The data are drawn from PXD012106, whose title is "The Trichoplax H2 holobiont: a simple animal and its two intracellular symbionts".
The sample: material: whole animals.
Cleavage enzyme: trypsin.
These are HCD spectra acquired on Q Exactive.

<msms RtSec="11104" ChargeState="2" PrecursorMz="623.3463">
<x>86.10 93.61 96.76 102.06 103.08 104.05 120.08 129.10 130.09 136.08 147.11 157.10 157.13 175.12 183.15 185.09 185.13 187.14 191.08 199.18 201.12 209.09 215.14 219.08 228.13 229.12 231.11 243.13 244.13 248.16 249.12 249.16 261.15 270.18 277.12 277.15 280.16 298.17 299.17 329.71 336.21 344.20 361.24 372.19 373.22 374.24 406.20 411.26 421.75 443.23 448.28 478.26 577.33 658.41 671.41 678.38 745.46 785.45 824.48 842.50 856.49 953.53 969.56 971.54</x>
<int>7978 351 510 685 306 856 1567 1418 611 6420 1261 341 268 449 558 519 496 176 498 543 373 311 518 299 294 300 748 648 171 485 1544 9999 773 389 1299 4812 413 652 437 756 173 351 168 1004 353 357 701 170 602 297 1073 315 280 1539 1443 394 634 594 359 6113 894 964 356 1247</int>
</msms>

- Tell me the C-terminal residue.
  K (lysine).

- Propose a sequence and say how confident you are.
  EFLANPSIINK
P(correct): 99%
Close rivals: nothing close

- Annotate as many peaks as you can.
  147.11: y1 +K | 261.15: y2 +N | 374.24: y3 +I | 671.41: y6 +PSI | 336.21: y6^2 | 785.45: y7 +N | 856.49: y8 +A | 277.12: b2 +EF | 129.10: y1-18 | 130.09: y1-17 | 244.13: y2-17 | 372.19: b3-18 | 443.23: b4-18 | 102.06: a1 | 249.12: a2 | 280.16: PSI-18 internal | 298.17: PSI internal | 299.17: LAN internal | 411.26: PSII internal | 86.10: Imm-L/I | 120.08: Imm-F

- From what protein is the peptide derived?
  Peroxisomal multifunctional enzyme type 2 (TRIADDRAFT_19721, B3RJ25, Trichoplax adhaerens), residues 621 to 631.

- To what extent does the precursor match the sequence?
  With a calculated m/z of 623.3455, the error comes to +1.3 ppm.

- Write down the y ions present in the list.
  y1, y2, y3, y6, y7 and y8.